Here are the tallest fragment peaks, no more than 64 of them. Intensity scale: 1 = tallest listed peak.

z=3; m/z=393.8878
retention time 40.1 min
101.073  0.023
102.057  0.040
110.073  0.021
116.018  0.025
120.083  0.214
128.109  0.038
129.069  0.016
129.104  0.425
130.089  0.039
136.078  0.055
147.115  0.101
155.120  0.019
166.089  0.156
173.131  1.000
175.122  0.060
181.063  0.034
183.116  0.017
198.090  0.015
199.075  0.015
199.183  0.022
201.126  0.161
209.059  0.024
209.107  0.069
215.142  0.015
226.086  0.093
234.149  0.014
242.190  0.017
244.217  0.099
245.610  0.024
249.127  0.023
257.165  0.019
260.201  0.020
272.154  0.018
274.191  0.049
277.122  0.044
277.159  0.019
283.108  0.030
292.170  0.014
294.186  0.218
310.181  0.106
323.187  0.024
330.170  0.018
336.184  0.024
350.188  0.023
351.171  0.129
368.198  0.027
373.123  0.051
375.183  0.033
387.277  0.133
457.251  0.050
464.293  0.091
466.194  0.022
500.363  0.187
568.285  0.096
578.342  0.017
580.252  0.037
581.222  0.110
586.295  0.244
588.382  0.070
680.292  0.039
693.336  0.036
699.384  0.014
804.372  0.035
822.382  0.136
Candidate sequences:
* HAPC[Carbamidomethyl]DVLIVR | 0.90
Mods: carbamidomethylation on C4 | Molecular formula: C51H86N16O14S | Calculated mass: 1178.6230 Da | Intensity explained: 14% | Source protein: Universal stress protein (BTBSAS_10282, A0A1D2JZV5) | Residues: 135-144 | Order not shown by the fragments: H1-A2
Assigned peaks: 110.073 immonium H, 175.122 y1, 209.107 b2, 257.165 y2-NH3, 274.191 y2, 292.170 y7+++, 387.277 y3, 466.194 b4, 500.363 y4, 581.222 b5, 680.292 b6

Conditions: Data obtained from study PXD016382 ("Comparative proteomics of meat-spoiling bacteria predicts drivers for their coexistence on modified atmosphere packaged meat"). Experimental condition: material: bacterial cells; medium: meat simulation medium; time: exponential growth phase. enzyme=trypsin. Which instrument and fragmentation? Q Exactive HF-X and HCD.